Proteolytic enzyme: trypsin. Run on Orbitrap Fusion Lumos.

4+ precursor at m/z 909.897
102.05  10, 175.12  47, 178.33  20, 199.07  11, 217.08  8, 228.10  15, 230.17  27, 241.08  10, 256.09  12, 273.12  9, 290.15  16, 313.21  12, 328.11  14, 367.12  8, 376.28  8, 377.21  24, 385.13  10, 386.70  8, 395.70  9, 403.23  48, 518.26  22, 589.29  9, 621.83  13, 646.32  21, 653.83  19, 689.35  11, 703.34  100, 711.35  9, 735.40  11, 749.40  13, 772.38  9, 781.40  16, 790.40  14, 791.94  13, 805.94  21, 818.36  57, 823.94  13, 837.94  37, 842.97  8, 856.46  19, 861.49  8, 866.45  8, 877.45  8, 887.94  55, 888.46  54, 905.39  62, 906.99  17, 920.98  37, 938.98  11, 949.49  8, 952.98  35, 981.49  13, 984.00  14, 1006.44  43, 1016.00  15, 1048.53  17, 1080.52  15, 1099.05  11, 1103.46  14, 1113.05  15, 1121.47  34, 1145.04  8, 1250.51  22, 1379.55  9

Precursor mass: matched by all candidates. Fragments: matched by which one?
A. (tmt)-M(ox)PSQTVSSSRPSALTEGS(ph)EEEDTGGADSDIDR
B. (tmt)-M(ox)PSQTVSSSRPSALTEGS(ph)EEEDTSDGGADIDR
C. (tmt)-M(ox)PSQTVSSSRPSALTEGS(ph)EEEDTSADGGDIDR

(tmt)-M(ox)PSQTVSSSRPSALTEGS(ph)EEEDTSDGGADIDR, choice B. b and y ions that find a matching peak: 18 for A, 22 for B and 19 for C.

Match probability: 0.99
Annotation: y7 at 703.34; y9 at 905.39; y8 at 818.36; b15 2+ at 888.46; y3 at 403.23; y1 at 175.12; y10 at 1006.44; b14 2+ at 837.94; b16 2+ at 952.98; y11 at 1121.47; intact tag at 230.17; b1 at 377.21; y4 at 518.26; y12 at 1250.51; y6 at 646.32; b10 2+ at 653.83; y2 at 290.15; b13 2+ at 781.40; b18-H3PO4 2+ at 1016.00; b19-H3PO4 2+ at 1080.52; b5 at 790.40; y11-H2O at 1103.46; b17 2+ at 981.49; b4 at 689.35; int(DT-H2O) at 199.07; Imm-E at 102.05; y5 at 589.29; b5-H2O at 772.38; y13 at 1379.55; y2-NH3 at 273.12; int(DT) at 217.08; b20-H3PO4 2+ at 1145.04